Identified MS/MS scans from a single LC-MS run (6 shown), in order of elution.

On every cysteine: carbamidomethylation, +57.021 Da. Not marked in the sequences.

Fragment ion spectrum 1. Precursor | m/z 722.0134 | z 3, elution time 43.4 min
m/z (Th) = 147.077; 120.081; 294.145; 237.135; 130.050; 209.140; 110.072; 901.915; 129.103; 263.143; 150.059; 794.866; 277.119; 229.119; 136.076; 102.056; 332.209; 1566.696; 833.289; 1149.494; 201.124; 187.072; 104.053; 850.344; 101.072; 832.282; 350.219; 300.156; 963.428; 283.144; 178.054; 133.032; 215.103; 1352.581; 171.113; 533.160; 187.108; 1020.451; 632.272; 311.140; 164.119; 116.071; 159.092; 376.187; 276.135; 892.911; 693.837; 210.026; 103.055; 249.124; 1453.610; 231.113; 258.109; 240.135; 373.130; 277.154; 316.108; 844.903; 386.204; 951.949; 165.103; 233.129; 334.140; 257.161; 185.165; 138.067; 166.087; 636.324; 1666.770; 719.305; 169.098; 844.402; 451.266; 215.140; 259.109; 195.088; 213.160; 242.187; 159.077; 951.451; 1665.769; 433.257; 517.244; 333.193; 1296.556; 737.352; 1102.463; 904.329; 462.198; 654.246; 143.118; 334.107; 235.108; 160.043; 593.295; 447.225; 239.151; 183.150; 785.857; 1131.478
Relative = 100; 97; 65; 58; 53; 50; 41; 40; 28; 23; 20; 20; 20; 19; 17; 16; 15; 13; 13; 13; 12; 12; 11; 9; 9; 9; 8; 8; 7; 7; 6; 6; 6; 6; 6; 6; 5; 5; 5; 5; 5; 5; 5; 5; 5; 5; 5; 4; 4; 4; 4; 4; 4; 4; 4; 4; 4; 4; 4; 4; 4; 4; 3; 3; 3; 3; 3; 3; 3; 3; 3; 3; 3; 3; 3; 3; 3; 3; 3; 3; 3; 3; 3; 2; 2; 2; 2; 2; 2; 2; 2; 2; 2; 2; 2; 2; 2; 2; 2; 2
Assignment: HVLTSYGERLDDSDVDVIM (confidence 99%)
Chemical formula: C92H146N24O34S | Theoretical neutral mass: 2163.0154 Da | Error: +1.4 ppm | Explained intensity: 33% | Order taken from the database: H1-V2, S5-D11
Assignments:
| m/z | ion |
|---|---|
| 150.059 | y1 |
| 263.143 | y2 |
| 237.135 | b2 |
| 350.219 | b3 |
| 451.266 | b4 |
| 636.324 | b11^2 |
| 693.837 | b12^2 |
| 737.352 | b13^2 |
| 794.866 | b14^2 |
| 844.402 | b15^2 |
| 901.915 | b16^2 |
| 951.451 | b17^2 |
| 332.209 | b3-H2O |
| 433.257 | b4-H2O |
| 785.857 | b14-H2O^2 |
| 892.911 | b16-H2O^2 |
| 209.140 | a2 |
| 102.056 | immonium E |
| 104.053 | immonium M |
| 110.072 | immonium H |
| 136.076 | immonium Y |
| 844.903 | b15^2+i |
| 951.949 | b17^2+i |

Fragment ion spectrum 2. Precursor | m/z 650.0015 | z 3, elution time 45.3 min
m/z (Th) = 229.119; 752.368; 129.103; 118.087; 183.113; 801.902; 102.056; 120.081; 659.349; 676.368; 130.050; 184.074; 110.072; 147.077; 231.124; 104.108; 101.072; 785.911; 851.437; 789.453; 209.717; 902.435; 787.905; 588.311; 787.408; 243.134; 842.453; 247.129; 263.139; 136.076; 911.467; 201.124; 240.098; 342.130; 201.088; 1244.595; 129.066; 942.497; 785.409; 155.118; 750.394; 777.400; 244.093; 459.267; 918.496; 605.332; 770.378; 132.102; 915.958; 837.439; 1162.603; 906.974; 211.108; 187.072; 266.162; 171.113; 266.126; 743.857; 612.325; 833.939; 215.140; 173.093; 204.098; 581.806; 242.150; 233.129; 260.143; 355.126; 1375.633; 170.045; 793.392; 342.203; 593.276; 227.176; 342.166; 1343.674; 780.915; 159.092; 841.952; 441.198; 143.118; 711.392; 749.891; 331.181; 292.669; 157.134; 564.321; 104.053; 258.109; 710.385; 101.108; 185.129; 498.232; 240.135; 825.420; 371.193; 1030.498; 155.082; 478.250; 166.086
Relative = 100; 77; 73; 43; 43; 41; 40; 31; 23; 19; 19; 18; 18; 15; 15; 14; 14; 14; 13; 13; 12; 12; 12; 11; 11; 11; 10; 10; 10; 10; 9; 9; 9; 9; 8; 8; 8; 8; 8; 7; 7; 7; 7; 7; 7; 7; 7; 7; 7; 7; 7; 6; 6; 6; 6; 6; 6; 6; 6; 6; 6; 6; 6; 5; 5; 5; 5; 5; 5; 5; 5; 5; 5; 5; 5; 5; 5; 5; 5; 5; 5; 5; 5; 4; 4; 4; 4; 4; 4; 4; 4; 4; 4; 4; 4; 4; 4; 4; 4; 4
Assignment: KMAFDSNVLRPEDVVEV (confidence 99%)
Chemical formula: C85H138N22O28S | Theoretical neutral mass: 1946.9772 Da | Error: +2.8 ppm | Explained intensity: 38% | Order taken from the database: K1-M2, S6-L9, P11-D13
Assignments:
| m/z | ion |
|---|---|
| 118.087 | y1 |
| 247.129 | y2 |
| 942.497 | y8 |
| 260.143 | b2 |
| 331.181 | b3 |
| 478.250 | b4 |
| 593.276 | b5 |
| 1162.603 | b10 |
| 581.806 | b10^2 |
| 752.368 | b13^2 |
| 801.902 | b14^2 |
| 851.437 | b15^2 |
| 915.958 | b16^2 |
| 229.119 | y2-H2O |
| 743.857 | b13-NH3^2 |
| 793.392 | b14-NH3^2 |
| 101.108 | a1 |
| 342.130 | int(PED) |
| 441.198 | int(PEDV) |
| 498.232 | int(RPED) |
| 102.056 | immonium E |
| 104.053 | immonium M |
| 120.081 | immonium F |

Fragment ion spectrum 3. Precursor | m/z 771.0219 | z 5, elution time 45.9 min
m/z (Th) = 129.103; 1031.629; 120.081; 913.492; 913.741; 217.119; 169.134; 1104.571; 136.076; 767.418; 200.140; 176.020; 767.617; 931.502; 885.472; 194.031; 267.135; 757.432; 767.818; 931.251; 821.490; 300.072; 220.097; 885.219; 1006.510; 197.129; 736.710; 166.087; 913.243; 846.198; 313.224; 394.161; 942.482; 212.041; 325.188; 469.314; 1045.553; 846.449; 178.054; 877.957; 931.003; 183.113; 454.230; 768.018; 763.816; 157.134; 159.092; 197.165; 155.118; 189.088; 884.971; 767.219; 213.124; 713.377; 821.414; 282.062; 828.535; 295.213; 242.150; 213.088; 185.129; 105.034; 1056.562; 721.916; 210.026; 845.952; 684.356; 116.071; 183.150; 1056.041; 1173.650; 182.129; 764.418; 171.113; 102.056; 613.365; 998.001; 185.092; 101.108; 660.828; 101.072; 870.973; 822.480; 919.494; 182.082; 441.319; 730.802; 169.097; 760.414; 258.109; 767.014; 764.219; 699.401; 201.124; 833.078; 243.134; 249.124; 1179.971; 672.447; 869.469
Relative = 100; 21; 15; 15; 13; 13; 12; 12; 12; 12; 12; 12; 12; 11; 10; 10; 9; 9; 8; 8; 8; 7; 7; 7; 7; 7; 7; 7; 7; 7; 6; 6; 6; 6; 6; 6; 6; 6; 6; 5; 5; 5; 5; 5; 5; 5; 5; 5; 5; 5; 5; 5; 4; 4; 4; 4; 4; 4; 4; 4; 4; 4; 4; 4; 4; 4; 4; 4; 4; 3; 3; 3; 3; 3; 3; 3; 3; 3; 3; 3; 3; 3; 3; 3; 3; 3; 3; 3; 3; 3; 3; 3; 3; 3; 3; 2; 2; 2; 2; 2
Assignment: KALGVGLVMRTAGSTAKPVQEISEAGGRWTIKTTSTF isolated at M+2 (confidence 90%)
Chemical formula: C169H282N48O52S | Theoretical neutral mass: 3848.0618 Da | Explained intensity: 32% | Order taken from the database: K1-A2, G4-V5, G6-T15, S23-E24, A25-I31, K32-S35
Assignments:
| m/z | ion |
|---|---|
| 166.087 | y1 |
| 267.135 | y2 |
| 684.356 | y6 |
| 713.377 | y13^2 |
| 821.414 | y15^2 |
| 877.957 | y16^2 |
| 942.482 | y17^2 |
| 1006.510 | y18^2 |
| 1056.041 | y19^2 |
| 1104.571 | y20^2 |
| 736.710 | y20^3 |
| 200.140 | b2 |
| 313.224 | b3 |
| 469.314 | b5 |
| 721.916 | b15^2 |
| 757.432 | b16^2 |
| 613.365 | b19^3 |
| 249.124 | y2-H2O |
| 998.001 | y18-NH3^2 |
| 182.129 | b2-H2O |
| 183.113 | b2-NH3 |
| 295.213 | b3-H2O |
| 101.108 | a1 |
| 441.319 | a5 |
| 767.014 | precursor-H2O^5 |
| 767.219 | precursor-NH3^5 |
| 242.150 | int(ALG) |
| 258.109 | int(EAG) |
| 325.188 | int(PVQ) |
| 454.230 | int(PVQE) |
| 101.072 | immonium Q |
| 102.056 | immonium E |
| 120.081 | immonium F |
| 159.092 | immonium W |
| 767.418 | precursor-NH3^5+i |
| 767.617 | precursor-NH3^5+2i |
| 767.818 | precursor-NH3^5+3i |

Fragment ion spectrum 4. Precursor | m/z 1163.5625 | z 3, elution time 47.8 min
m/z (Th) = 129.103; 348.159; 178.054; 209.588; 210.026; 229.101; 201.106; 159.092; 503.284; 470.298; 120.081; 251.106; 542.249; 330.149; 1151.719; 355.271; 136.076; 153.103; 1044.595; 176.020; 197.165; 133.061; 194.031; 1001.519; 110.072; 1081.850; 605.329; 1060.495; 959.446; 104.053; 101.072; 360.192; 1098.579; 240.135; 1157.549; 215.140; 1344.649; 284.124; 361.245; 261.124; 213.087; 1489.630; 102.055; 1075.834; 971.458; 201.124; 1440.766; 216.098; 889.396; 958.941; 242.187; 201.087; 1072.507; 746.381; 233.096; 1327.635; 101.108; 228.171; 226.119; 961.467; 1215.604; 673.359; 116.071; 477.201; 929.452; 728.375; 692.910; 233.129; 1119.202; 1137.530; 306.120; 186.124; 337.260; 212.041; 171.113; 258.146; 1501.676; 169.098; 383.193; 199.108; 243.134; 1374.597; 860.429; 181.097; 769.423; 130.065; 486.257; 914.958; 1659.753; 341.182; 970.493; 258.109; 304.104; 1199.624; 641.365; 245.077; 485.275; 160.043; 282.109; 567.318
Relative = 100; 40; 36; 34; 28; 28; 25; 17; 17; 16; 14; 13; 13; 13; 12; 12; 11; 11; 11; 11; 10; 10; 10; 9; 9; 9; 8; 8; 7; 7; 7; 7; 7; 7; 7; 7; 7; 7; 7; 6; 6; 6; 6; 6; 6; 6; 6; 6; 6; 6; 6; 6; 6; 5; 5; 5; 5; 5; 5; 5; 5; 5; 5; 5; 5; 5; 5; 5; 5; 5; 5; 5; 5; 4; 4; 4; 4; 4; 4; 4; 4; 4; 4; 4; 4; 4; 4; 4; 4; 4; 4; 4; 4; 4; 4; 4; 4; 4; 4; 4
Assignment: KLIDNGQCMGQEDAVKEQVENLQNGWKELN isolated at M+1 (confidence 99%)
Chemical formula: C146H235N43O52S2 | Theoretical neutral mass: 3486.6508 Da | Explained intensity: 25% | Order taken from the database: K1-L2, N5-G6, G10-E12, A14-V15, K16-E17, Q18-V19, N21-Q23, G25-W26, K27-L29
Assignments:
| m/z | ion |
|---|---|
| 133.061 | y1 |
| 503.284 | y4 |
| 746.381 | y6 |
| 860.429 | y7 |
| 1215.604 | y10 |
| 1344.649 | y11 |
| 914.958 | y15^2 |
| 242.187 | b2 |
| 355.271 | b3 |
| 470.298 | b4 |
| 641.365 | b6 |
| 769.423 | b7 |
| 929.452 | b8 |
| 1060.495 | b9 |
| 1374.597 | b12 |
| 1489.630 | b13 |
| 1659.753 | b15 |
| 958.941 | b17^2 |
| 1072.507 | b19^2 |
| 485.275 | y4-H2O |
| 486.257 | y4-NH3 |
| 728.375 | y6-H2O |
| 970.493 | y8-H2O |
| 971.458 | y8-NH3 |
| 1327.635 | y11-NH3 |
| 337.260 | b3-H2O |
| 567.318 | b5-NH3 |
| 101.108 | a1 |
| 1157.549 | precursor-NH3^3 |
| 101.072 | immonium Q |
| 102.055 | immonium E |
| 104.053 | immonium M |
| 159.092 | immonium W |
| 959.446 | b17^2+i |

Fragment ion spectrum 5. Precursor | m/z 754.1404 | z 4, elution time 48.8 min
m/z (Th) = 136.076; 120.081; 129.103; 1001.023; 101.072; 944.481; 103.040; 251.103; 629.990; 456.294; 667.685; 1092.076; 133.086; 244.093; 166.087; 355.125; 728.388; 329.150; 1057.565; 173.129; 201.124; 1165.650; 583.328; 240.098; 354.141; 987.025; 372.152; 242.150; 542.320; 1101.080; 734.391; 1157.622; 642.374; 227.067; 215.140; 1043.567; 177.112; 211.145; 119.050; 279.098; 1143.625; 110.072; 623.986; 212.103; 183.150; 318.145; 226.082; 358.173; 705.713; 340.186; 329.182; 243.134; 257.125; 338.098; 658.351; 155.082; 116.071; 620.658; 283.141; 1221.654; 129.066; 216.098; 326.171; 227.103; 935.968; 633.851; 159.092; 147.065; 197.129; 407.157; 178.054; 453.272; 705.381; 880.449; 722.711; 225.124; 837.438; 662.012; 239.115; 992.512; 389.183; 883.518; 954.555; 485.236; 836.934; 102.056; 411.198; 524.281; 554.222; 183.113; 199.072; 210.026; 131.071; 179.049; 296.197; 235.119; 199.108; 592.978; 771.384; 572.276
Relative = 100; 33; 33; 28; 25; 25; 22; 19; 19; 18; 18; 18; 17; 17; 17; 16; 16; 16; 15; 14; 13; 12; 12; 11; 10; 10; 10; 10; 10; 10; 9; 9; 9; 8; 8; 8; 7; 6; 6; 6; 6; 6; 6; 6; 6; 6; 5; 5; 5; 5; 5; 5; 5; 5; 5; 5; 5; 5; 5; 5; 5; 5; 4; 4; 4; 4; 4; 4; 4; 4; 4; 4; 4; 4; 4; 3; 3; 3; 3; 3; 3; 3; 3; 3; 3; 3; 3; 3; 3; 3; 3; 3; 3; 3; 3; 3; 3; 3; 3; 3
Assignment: KTLDEETRSRTNIQSQLISLQQDYF (confidence 90%)
Chemical formula: C129H209N37O46 | Theoretical neutral mass: 3012.5152 Da | Error: +5.7 ppm | Explained intensity: 44% | Order taken from the database: K1-Q14, Q22-D23
Assignments:
| m/z | ion |
|---|---|
| 166.087 | y1 |
| 329.150 | y2 |
| 836.934 | b14^2 |
| 880.449 | b15^2 |
| 944.481 | b16^2 |
| 629.990 | b16^3 |
| 1001.023 | b17^2 |
| 667.685 | b17^3 |
| 1057.565 | b18^2 |
| 705.381 | b18^3 |
| 1101.080 | b19^2 |
| 734.391 | b19^3 |
| 1157.622 | b20^2 |
| 1221.654 | b21^2 |
| 554.222 | y4-H2O |
| 935.968 | b16-NH3^2 |
| 992.512 | b17-NH3^2 |
| 1092.076 | b19-H2O^2 |
| 329.182 | int(TNI) |
| 372.152 | int(QQD) |
| 407.157 | int(QDY) |
| 485.236 | int(LQQD) |
| 101.072 | immonium Q |
| 102.056 | immonium E |
| 120.081 | immonium F |
| 136.076 | immonium Y |
| 705.713 | b18^3+i |
| 837.438 | b14^2+i |

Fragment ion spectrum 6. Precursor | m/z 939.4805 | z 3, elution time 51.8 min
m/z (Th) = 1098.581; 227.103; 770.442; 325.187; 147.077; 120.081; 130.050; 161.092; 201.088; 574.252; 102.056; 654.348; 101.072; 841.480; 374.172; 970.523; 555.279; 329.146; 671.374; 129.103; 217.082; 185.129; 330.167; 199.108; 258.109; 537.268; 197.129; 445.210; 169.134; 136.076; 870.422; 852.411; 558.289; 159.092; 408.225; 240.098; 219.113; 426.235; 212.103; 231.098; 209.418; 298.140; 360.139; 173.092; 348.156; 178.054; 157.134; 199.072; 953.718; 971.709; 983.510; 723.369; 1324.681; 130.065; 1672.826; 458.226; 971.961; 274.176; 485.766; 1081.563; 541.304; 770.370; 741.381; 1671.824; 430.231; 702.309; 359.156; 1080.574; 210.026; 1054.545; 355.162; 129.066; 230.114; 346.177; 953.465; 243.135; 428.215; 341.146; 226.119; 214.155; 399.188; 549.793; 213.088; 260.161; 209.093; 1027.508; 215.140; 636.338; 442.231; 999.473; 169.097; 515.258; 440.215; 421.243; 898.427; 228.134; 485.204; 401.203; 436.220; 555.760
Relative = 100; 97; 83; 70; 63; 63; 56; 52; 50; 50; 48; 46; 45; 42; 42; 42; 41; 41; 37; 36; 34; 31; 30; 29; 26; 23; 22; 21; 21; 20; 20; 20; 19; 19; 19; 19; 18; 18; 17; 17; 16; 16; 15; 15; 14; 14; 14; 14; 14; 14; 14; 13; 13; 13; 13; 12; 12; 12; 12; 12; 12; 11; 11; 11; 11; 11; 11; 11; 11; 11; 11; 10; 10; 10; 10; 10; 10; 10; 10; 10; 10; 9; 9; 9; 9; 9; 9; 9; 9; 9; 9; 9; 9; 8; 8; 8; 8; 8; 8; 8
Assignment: KTAEQLVAEQPEFAEPVQTEVSELAA isolated at M+2 (confidence 90%)
Chemical formula: C123H196N30O45 | Theoretical neutral mass: 2813.3971 Da | Explained intensity: 50% | Order taken from the database: K1-E4, P11-E12, F13-E15, P16-E23
Assignments:
| m/z | ion |
|---|---|
| 161.092 | y2 |
| 274.176 | y3 |
| 430.231 | b4 |
| 558.289 | b5 |
| 671.374 | b6 |
| 770.442 | b7 |
| 841.480 | b8 |
| 421.243 | b8^2 |
| 970.523 | b9 |
| 485.766 | b9^2 |
| 1098.581 | b10 |
| 549.793 | b10^2 |
| 1324.681 | b12 |
| 1671.824 | b15 |
| 654.348 | b6-NH3 |
| 1080.574 | b10-H2O |
| 1081.563 | b10-NH3 |
| 298.140 | int(AEP) |
| 325.187 | int(PVQ) |
| 329.146 | int(AEQ) |
| 330.167 | int(TEV) |
| 341.146 | int(QTE-H2O) |
| 348.156 | int(EFA) |
| 355.162 | int(EQP) |
| 359.156 | int(QTE) |
| 374.172 | int(PEF) |
| 401.203 | int(SELA) |
| 426.235 | int(PVQT) |
| 428.215 | int(VAEQ) |
| 442.231 | int(AEQL) |
| 445.210 | int(PEFA) |
| 458.226 | int(VQTE) |
| 555.279 | int(PVQTE) |
| 574.252 | int(PEFAE) |
| 101.072 | immonium Q |
| 102.056 | immonium E |
| 120.081 | immonium F |
| 1672.826 | b15+i |

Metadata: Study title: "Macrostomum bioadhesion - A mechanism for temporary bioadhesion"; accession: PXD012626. Biological source: Macrostomum lignano. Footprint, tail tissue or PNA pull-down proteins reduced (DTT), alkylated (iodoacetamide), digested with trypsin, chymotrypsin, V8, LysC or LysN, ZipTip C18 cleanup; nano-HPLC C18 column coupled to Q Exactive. The sample: strain: DV1; material: tail tissue; extract: deglycosylated. Peptides were produced with Lys-N as the protease. The fragmentation method was HCD, and the measurements were made on Q Exactive.